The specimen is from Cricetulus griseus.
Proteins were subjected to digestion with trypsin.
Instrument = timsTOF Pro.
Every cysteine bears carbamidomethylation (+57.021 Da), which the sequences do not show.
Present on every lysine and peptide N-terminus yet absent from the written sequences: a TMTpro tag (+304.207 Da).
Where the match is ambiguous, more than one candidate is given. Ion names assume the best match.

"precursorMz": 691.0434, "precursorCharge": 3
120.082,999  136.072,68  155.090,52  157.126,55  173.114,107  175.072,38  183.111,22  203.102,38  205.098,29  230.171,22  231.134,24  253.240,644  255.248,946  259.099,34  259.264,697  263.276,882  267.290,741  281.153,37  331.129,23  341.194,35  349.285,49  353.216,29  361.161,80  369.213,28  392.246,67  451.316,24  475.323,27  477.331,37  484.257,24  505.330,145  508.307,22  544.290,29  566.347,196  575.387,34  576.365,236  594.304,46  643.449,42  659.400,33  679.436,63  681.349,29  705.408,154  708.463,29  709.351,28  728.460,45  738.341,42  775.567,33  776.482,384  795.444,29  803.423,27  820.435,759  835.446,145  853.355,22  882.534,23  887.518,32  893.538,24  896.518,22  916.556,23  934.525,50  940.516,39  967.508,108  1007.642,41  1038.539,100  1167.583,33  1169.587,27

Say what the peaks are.
120.082 F immonium | 820.435 b5 | 776.482 y4 | 576.365 b3 | 566.347 y2 | 705.408 b4 | 505.330 b2 | 967.508 b6 | 1038.539 b7 | 392.246 b1 | 679.436 y3 | 643.449 internal PIK | 477.331 a2 | 1167.583 b8 | 887.518 y5-NH3

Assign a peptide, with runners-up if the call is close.
1) SLAEDFAEQPIKD: 0.99

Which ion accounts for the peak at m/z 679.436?
The peak at m/z 679.436 is y3: the last 3 residues (IKD), charge 1+.

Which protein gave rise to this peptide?
Hypoxia up-regulated protein 1 (HYOU1, Q60432), residues 159 to 171; number of other genes with the same peptide: 1.

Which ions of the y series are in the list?
y2, y3 and y4.

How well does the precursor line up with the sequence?
Theory gives m/z 691.0450; the error is then -2.2 ppm.